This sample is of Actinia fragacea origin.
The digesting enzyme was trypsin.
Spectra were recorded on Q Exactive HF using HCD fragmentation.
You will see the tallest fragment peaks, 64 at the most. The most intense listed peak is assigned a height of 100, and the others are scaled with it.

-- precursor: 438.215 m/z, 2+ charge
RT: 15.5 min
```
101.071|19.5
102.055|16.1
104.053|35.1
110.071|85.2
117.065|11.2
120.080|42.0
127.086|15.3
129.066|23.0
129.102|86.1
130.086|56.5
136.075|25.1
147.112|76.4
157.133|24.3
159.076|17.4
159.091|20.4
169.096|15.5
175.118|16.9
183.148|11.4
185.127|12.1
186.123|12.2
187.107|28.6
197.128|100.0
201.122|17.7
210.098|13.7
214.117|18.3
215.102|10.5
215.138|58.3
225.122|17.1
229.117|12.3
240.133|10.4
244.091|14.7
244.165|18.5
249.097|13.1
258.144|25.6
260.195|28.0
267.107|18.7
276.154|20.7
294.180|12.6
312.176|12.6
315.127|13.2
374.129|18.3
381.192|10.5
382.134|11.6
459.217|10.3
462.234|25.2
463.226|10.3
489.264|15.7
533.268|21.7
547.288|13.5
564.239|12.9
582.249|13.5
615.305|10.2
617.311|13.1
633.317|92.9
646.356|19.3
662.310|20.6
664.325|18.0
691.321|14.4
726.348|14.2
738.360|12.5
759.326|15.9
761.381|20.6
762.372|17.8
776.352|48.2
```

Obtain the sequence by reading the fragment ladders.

The 2+ precursor at m/z 438.215 corresponds to a neutral mass of 874.415 Da.

y ladder as read from the C-terminus, with water plus a proton (19.018) as the base:
y1 147.112: +128.094 = K
y2 294.180: +147.068 = F
y(n) 738.360: +444.180 = a gap that this step does not resolve
Subtract the last y ion from the whole peptide (MH+): 137.06 = H

b series, read from the N-terminus, starting from a proton (1.007):
b2 267.107: +266.100 = a gap that could be E + H
b3 382.134: +115.027 = D
b5 582.249: +200.115 = a gap that could be L/I + S, or T + V
What is left from the last b ion to MH+ less water: 275.16 = a gap that could be F + K

Between the cleavages of b 267.107 and y 738.360, by the precursor mass: 129.04 = E

Reading, N- to C-terminus: HED(200.115 Da)FK (unresolved stretches are given as masses).

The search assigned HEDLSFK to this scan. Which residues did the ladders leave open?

200.115 Da is LS, whose residues add up to 200.116.
Whole peptide: calculated 874.418 Da, measured 874.415.

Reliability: 95%
Annotated peaks: 102.06 imm. E | 110.07 imm. H | 120.08 imm. F | 129.10 y1-H2O | 130.09 y1-NH3 | 147.11 y1 | 249.10 b2-H2O | 267.11 b2 | 294.18 y2 | 382.13 b3 | 564.24 b5-H2O | 582.25 b5 | 738.36 y6